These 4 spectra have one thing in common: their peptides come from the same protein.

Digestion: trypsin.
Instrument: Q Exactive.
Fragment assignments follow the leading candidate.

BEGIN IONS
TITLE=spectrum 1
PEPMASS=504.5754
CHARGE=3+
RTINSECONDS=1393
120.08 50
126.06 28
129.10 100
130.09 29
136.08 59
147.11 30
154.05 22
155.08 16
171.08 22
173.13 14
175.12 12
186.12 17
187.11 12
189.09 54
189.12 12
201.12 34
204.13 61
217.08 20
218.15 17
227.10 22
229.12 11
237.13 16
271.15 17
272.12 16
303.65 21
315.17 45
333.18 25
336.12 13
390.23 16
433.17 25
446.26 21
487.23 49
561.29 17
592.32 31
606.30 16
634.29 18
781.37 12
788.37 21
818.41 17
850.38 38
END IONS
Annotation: [(147.11, "y1 +K"), (204.13, "y2 +G"), (333.18, "y3 +E"), (446.26, "y4 +I"), (561.29, "y5 +D"), (781.37, "y7 +GY"), (217.08, "b2 +SE"), (487.23, "b4 +NR"), (634.29, "b5 +F"), (788.37, "b7 +PG"), (129.10, "y1-H2O"), (130.09, "y1-NH3"), (186.12, "y2-H2O"), (187.11, "y2-NH3"), (315.17, "y3-H2O"), (189.09, "a2"), (606.30, "a5"), (155.08, "int PG"), (201.12, "int DI-CO"), (229.12, "int DI"), (271.15, "int NR"), (336.12, "int GYD"), (433.17, "int PGYD"), (120.08, "Imm-F"), (136.08, "Imm-Y")]
Assignment: SENRFPGYDIEGK (confident, 99%)

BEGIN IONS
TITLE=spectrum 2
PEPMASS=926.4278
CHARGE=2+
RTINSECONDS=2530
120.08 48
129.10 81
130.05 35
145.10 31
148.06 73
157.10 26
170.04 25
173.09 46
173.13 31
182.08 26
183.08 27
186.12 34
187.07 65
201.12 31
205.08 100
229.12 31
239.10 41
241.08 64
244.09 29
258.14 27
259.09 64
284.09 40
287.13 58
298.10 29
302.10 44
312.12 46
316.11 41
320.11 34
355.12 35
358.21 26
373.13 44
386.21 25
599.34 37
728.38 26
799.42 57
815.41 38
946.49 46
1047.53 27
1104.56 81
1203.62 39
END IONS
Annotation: [(148.06, "y1 +E"), (205.08, "y2 +G"), (320.11, "y3 +D"), (599.34, "b5"), (728.38, "b6 +E"), (799.42, "b7 +A"), (946.49, "b8 +F"), (1047.53, "b9 +T"), (1104.56, "b10 +G"), (1203.62, "b11 +V"), (130.05, "y1-H2O"), (187.07, "y2-H2O"), (302.10, "y3-H2O"), (373.13, "y4-H2O"), (129.10, "int GV-CO"), (157.10, "int GV"), (201.12, "int LD-CO"), (229.12, "int LD"), (241.08, "int EE-H2O"), (244.09, "int ADG"), (258.14, "int TGV"), (259.09, "int EE"), (298.10, "int DEA-H2O"), (316.11, "int DEA"), (120.08, "Imm-F")]
Assignment: KLELDEAFTGVEEADGE (confident, 99%)

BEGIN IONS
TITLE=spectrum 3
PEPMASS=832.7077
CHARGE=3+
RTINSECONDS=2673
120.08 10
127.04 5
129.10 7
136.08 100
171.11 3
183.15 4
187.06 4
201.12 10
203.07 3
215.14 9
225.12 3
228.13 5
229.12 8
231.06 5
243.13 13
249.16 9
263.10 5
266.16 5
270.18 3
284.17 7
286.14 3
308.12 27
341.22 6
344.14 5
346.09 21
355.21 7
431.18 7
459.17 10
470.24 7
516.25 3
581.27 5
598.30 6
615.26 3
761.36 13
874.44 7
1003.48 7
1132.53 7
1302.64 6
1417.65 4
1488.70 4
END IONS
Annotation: [(284.17, "y2 +HK"), (355.21, "y3 +A"), (470.24, "y4 +D"), (598.30, "y5 +Q"), (761.36, "y6 +Y"), (874.44, "y7 +L"), (1003.48, "y8 +E"), (1132.53, "y9 +E"), (1302.64, "y11 +GL"), (1417.65, "y12 +D"), (1488.70, "y13 +A"), (308.12, "b3 +SGY"), (129.10, "y1-H2O"), (266.16, "y2-H2O"), (581.27, "y5-NH3"), (171.11, "int GL"), (201.12, "int ID-CO"), (203.07, "int DD-CO"), (215.14, "int IE-CO"), (225.12, "int IE-H2O"), (229.12, "int ID"), (231.06, "int DD"), (243.13, "int IE"), (286.14, "int DGL"), (344.14, "int IDD"), (346.09, "int DDD"), (459.17, "int IDDD"), (136.08, "Imm-Y")]
Assignment: SGYIDDDIEADGLEELYQDAHK (confident, 99%)

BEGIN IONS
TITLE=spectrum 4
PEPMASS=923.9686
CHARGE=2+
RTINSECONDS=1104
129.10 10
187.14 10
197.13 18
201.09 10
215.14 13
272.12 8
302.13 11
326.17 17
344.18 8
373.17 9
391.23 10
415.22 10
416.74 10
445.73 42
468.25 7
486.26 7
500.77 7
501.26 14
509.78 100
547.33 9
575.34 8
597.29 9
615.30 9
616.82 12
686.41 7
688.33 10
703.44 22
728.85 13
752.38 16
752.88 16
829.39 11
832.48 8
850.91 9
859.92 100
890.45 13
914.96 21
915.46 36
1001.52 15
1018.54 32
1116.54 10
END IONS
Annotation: [(391.23, "y3 +PFK"), (547.33, "y4 +R"), (703.44, "y5 +R"), (832.48, "y6 +E"), (1018.54, "y8 +GE"), (509.78, "y8²⁺"), (616.82, "y10²⁺ +VD"), (752.38, "y13²⁺ +AAE"), (215.14, "b2 +LT"), (344.18, "b3 +E"), (415.22, "b4 +A"), (615.30, "b6 +AE"), (829.39, "b8 +VD"), (728.85, "b13²⁺"), (850.91, "b15²⁺ +PF"), (129.10, "y1-H2O"), (686.41, "y5-NH3"), (1001.52, "y8-NH3"), (500.77, "y8-H2O²⁺"), (501.26, "y8-NH3²⁺"), (1116.54, "y9-NH3"), (197.13, "b2-H2O"), (326.17, "b3-H2O"), (468.25, "b5-H2O"), (597.29, "b6-H2O"), (187.14, "a2"), (914.96, "prec-H2O²⁺"), (915.46, "prec-NH3²⁺"), (201.09, "int EA"), (272.12, "int EAA"), (302.13, "int TEA"), (373.17, "int TEAA"), (752.88, "y13²⁺ iso1")]
Assignment: LTEAAEVDGEERRPFK (confident, 99%)

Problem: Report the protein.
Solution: 60S ribosomal protein (AA0117_g7267, A0A177DFZ5, Alternaria alternata).

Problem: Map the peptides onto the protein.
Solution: KLELDEAFTGVEEADGE (112-128), LTEAAEVDGEERRPFK (131-146), SENRFPGYDIEGK (179-191), SGYIDDDIEADGLEELYQDAHK (227-248).

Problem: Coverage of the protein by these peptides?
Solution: Residues covered: 68; residues in the protein: 300; coverage: 23%.